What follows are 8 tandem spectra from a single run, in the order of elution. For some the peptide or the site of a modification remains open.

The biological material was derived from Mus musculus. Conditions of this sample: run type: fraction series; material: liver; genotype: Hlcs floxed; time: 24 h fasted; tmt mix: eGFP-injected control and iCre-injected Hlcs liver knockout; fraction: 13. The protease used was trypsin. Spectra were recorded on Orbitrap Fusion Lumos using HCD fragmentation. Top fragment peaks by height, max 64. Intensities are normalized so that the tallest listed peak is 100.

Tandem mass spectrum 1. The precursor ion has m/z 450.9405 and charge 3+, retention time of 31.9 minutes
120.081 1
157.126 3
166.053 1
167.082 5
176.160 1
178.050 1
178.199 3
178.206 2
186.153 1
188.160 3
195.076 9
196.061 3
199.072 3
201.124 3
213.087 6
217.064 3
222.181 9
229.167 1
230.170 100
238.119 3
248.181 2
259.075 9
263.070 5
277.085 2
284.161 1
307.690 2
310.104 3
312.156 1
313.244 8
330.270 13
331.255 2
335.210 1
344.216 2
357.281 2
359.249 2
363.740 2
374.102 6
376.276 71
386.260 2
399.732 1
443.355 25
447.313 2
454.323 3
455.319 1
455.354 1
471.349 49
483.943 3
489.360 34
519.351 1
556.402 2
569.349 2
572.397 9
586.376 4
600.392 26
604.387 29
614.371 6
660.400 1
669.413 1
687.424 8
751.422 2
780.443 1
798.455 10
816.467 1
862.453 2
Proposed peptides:
* K[TMT6plex]LEM[Oxidation]DLK[TMT6plex] 75%
* another sequence or form 25%
Neutral mass: 1349.800 Da
Ion assignments: 230.170 tag ion | 376.276 y1 | 471.349 b2 | 489.360 y2 | 604.387 y3 | 600.392 b3 | 443.355 a2 | 330.270 a1 | 798.455 b5-64 | 259.075 EM[Oxidation]-18 internal | 572.397 a3 | 687.424 y4-64 | 263.070 M[Oxidation]D internal | 586.376 y3-18 | 454.323 b2-17 | 277.085 EM[Oxidation] internal | 862.453 b5 | 751.422 y4 | 359.249 y1-17 | 816.467 y5-64

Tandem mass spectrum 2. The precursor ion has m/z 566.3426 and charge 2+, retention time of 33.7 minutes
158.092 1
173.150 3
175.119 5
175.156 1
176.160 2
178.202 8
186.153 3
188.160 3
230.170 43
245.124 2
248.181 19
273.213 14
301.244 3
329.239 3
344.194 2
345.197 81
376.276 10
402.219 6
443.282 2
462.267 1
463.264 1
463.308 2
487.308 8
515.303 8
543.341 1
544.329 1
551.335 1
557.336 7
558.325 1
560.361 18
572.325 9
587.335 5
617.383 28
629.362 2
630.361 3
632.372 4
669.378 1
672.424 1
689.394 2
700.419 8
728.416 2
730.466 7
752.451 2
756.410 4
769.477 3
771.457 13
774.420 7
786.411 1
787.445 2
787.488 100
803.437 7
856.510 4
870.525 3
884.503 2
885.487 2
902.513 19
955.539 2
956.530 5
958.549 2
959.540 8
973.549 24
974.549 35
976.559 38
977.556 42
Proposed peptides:
* [TMT6plex]-N[Deamidated]GLGPSK[TMT6plex] 99%
Cleavages seen: 6 of 6 | Protein match: Fibronectin (Fn1, P11276) | Protein's organism: Mus musculus | Neutral mass: 1130.671 Da | Order taken from the database: none
Ion assignments: 787.488 y6 | 345.197 b1 | 230.170 tag ion | 617.383 y4 | 560.361 y3 | 376.276 y1 | 572.325 b4 | 515.303 b3 | 487.308 a3 | 557.336 parent-18^2+ | 730.466 y5 | 402.219 b2 | 756.410 b6 | 769.477 y6-18 | 463.308 y2 | 728.416 a6 | 544.329 a4 | 669.378 b5

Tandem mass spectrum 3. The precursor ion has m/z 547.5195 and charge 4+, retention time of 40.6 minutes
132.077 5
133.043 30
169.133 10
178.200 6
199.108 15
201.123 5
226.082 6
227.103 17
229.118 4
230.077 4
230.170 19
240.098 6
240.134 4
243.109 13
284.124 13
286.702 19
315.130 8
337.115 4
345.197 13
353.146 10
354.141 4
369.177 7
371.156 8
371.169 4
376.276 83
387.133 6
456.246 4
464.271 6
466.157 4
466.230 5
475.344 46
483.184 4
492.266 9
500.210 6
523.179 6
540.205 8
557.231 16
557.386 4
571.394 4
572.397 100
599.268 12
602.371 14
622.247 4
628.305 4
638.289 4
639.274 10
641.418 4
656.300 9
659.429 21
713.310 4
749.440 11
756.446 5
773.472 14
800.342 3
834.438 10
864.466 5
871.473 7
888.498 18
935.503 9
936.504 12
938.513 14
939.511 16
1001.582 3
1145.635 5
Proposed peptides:
* NQQEGVC[Carbamidomethyl]PEGSIDNSPVK[TMT6plex] 99%
Cleavages seen: 13 of 17 | Protein match: Serotransferrin (Tf, Q921I1) | Protein's organism: Mus musculus | Neutral mass: 2186.049 Da | Order taken from the database: N1-Q2, C7-E9, G10-S11
Ion assignments: 572.397 y3 | 376.276 y1 | 475.344 y2 | 133.043 C(cam) immonium | 659.429 y4 | 286.702 y3^2+ | 230.170 tag ion | 888.498 y6 | 227.103 PE internal | 557.231 b5 | 199.108 PE-28 internal | 773.472 y5 | 284.124 PEG internal | 243.109 b2 | 599.268 PEGSID internal | 639.274 b6-17 | 656.300 b6 | 540.205 b5-17 | 315.130 QEG internal | 371.156 PEGS internal | 871.473 y6-17 | 226.082 b2-17 | 500.210 b4 | 387.133 C[Carbamidomethyl]PE internal | 201.123 SI internal | 756.446 y5-17 | 1145.635 y9 | 229.118 ID internal | 371.169 b3 | 638.289 b6-18 | 628.305 a6 | 483.184 b4-17 | 230.077 DN internal | 641.418 y4-18 | 354.141 b3-17 | 1001.582 y7

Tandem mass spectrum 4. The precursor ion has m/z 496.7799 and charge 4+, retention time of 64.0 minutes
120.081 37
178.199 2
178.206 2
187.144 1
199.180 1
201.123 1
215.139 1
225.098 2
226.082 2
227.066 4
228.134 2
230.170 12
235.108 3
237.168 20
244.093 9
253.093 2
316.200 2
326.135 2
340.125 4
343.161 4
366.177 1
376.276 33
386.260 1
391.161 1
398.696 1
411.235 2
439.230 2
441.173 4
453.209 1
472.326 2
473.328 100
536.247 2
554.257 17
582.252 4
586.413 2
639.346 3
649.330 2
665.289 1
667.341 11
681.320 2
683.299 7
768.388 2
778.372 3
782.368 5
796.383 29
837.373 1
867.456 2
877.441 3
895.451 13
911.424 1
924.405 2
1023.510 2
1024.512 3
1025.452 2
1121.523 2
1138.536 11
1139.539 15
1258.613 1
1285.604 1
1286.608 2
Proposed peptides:
* ITSHDIEVQDFLIPK[TMT6plex] 99%
Cleavages seen: 12 of 14 | Protein match: Cytochrome P450 2D9 (Cyp2d9, P11714) | Protein's organism: Mus musculus | Neutral mass: 1983.090 Da | Order taken from the database: I1-T2, S3-H4
Ion assignments: 473.328 y2 | 120.081 F immonium | 376.276 y1 | 796.383 b7 | 237.168 y2^2+ | 554.257 b5 | 1139.539 b10 isotope | 895.451 b8 | 230.170 tag ion | 1138.536 b10 | 667.341 b6 | 244.093 QD internal | 441.173 TSHD internal | 340.125 SHD internal | 343.161 VQD internal | 778.372 b7-18 | 639.346 a6 | 877.441 b8-18 | 1024.512 b9 isotope | 586.413 y3 | 536.247 b5-18 | 253.093 HD internal | 439.230 b4 | 228.134 VQ internal | 768.388 a7 | 1023.510 b9 | 649.330 b6-18 | 867.456 a8 | 411.235 a4 | 225.098 SH internal | 453.209 SHDI internal | 391.161 QDF internal | 187.144 a2 | 398.696 b7^2+ | 215.139 b2 | 1285.604 b11 | 366.177 HDI internal

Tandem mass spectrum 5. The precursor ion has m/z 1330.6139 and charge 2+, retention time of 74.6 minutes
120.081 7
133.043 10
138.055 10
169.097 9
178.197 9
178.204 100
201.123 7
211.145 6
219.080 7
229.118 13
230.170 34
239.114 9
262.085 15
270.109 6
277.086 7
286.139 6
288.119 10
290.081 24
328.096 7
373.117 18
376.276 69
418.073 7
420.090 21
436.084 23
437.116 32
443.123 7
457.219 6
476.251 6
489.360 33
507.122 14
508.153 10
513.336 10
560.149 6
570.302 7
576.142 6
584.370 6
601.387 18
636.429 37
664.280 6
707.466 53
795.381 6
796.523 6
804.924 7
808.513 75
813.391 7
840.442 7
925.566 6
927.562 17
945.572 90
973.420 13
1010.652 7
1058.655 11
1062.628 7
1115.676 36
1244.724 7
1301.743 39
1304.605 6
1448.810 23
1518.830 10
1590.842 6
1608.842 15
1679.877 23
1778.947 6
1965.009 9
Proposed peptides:
* C[Carbamidomethyl]EM[Oxidation]ASTGEVAC[Carbamidomethyl]FGEGIHTAFLK[TMT6plex] 90%
Cleavages seen: 18 of 21 | Protein match: Carbamoyl-phosphate synthase [ammonia], mitochondrial (Cps1, Q8C196) | Protein's organism: Mus musculus | Neutral mass: 2659.213 Da | Order taken from the database: C1-E2, S5-T6, G7-E8
Ion assignments: 945.572 y6 | 808.513 y5 | 376.276 y1 | 707.466 y4 | 1301.743 y10 | 636.429 y3 | 1115.676 y8 | 230.170 tag ion | 489.360 y2 | 437.116 b3 | 290.081 b2 | 1448.810 y11 | 1679.877 y13 | 373.117 b3-64 | 927.562 y6-18 | 262.085 a2 | 1608.842 y12 | 229.118 EV internal | 1058.655 y7 | 508.153 b4 | 288.119 TGE internal | 133.043 a1 | 239.114 HT internal | 1965.009 y16 | 277.086 EM[Oxidation] internal | 1244.724 y9 | 120.081 F immonium | 840.442 y13^2+ | 219.080 M[Oxidation]A internal | 201.123 EV-28 internal | 804.924 y12^2+ | 1590.842 y12-18 | 270.109 TGE-18 internal | 286.139 GEV internal | 1778.947 y14 | 457.219 HTAF internal

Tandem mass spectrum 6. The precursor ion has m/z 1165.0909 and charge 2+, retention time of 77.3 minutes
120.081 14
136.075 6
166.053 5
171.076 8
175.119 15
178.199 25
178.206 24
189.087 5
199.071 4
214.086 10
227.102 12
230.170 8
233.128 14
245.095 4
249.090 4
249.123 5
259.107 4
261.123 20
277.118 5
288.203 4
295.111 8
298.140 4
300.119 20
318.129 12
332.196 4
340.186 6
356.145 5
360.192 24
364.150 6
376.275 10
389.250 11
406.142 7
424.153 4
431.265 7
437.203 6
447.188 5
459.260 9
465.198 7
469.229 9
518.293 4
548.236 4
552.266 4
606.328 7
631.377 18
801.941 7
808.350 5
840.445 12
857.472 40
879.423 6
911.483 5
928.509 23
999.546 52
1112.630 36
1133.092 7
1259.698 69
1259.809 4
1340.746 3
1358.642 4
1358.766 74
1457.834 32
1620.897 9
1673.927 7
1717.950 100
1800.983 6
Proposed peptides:
* TSEFM[Oxidation]PYVVFIAAPELETLR 99%
Cleavages seen: 17 of 19 | Protein match: Protein PALS2 (Pals2, Q9JLB0) | Protein's organism: Mus musculus | Neutral mass: 2328.167 Da | Order taken from the database: T1-S2, P14-E15
Ion assignments: 1717.950 y15 | 1358.766 y12 | 1259.698 y11 | 999.546 y9 | 857.472 y7 | 1112.630 y10 | 1457.834 y13 | 360.192 PYV internal | 928.509 y8 | 261.123 PY internal | 300.119 b3-18 | 631.377 y5 | 175.119 y1 | 233.128 PY-28 internal | 120.081 F immonium | 318.129 b3 | 840.445 y7-17 | 227.102 PE internal | 389.250 y3 | 1620.897 y14 | 459.260 PYVV internal | 469.229 PELE internal | 295.111 FM[Oxidation] internal | 171.076 b2-18 | 406.142 EFM[Oxidation]-18 internal | 801.941 y14-18^2+ | 465.198 b4 | 431.265 VFIA internal | 606.328 PYVVF internal | 1133.092 parent-64^2+ | 340.186 PEL internal | 1800.983 y16-64 | 364.150 SEF internal | 136.075 Y immonium | 437.203 a4 | 911.483 y8-17 | 447.188 b4-18 | 189.087 b2 | 249.123 EF-28 internal | 808.350 b7-64 | 277.118 EF internal | 245.095 M[Oxidation]P internal | 518.293 y4 | 548.236 b5-64 | 424.153 EFM[Oxidation] internal | 332.196 FIA internal | 298.140 APE internal | 288.203 y2 | 259.107 EF-18 internal | 1340.746 y12-18

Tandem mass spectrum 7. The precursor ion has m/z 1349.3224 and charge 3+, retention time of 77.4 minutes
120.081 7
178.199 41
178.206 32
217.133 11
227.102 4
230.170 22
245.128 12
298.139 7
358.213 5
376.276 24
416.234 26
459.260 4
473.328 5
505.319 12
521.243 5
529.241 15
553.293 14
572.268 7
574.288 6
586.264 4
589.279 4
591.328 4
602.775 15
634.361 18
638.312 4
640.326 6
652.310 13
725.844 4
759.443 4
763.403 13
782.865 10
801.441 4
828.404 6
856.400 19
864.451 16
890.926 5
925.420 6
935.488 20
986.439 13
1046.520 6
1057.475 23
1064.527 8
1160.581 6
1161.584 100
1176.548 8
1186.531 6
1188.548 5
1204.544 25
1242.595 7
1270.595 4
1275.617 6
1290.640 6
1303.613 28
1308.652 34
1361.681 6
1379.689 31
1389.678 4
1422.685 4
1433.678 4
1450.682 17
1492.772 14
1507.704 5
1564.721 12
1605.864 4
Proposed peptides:
* [TMT6plex]-ADH[Oxidation]ASENSFVFGGPFLTDESSLLAFPEATEEEK[TMT6plex] 35%
* another sequence or form 65%
Neutral mass: 4044.945 Da
Ion assignments: 1161.584 y8 | 1308.652 y9 | 1379.689 y10 | 1303.613 b10 | 416.234 b2 | 1204.544 b9 | 376.276 y1 | 1057.475 b8 | 230.170 tag ion | 935.488 y6 | 856.400 b6 | 634.361 y3 | 1450.682 b11 | 864.451 y5 | 529.241 b8^2+ | 602.775 b9^2+ | 1492.772 y11 | 763.403 y4 | 652.310 b10^2+ | 505.319 y2 | 1564.721 b13 | 245.128 PF internal | 217.133 PF-28 internal | 782.865 b13^2+ | 1176.548 a9 | 1064.527 y7 | 298.139 PEA internal | 120.081 F immonium | 640.326 b4 | 1046.520 y7-18 | 574.288 PFLTD internal | 1186.531 b9-18 | 1361.681 y10-18 | 1275.617 a10 | 828.404 a6 | 1290.640 y9-18 | 358.213 PFL internal | 1507.704 b12 | 459.260 PFLT internal | 1605.864 y12 | 1422.685 a11 | 725.844 b11^2+ | 227.102 PE internal

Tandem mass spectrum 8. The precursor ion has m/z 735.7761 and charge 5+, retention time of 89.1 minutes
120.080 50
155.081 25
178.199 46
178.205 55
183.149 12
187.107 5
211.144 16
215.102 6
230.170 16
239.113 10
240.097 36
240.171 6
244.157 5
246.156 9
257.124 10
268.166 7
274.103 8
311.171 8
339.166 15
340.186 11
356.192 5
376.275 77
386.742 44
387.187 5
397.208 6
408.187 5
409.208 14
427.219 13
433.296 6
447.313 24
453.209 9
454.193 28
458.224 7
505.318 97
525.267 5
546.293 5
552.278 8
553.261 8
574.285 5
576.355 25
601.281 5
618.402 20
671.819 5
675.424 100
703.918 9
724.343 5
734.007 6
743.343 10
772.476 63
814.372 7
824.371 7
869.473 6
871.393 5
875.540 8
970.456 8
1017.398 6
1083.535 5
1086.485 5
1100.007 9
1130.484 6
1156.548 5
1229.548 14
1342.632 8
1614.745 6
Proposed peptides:
* QQVDVFDGVLVC[Carbamidomethyl]TGHHTDAHLPLESFPGIEK[TMT6plex] 60%
* another sequence or form 40%
Neutral mass: 3673.844 Da
Ion assignments: 675.424 y4 | 505.318 y2 | 376.275 y1 | 772.476 y5 | 120.080 F immonium | 386.742 y5^2+ | 240.097 b2-17 | 454.193 b4-17 | 155.081 PG internal | 618.402 y3 | 211.144 LP internal | 230.170 tag ion | 339.166 b3-17 | 427.219 PLES internal | 183.149 LP-28 internal | 340.186 PLE internal | 257.124 b2 | 239.113 b2-18 | 1100.007 b20-18^2+ | 453.209 b4-18 | 553.261 b5-17 | 970.456 b9-18 | 552.278 b5-18 | 268.166 PGI internal | 814.372 b7-18 | 215.102 VD internal | 397.208 PGIE internal | 244.157 y2-18^2+ | 871.393 b8-18 | 187.107 VD-28 internal | 356.192 b3 | 1156.548 b21-18^2+ | 574.285 PLESF internal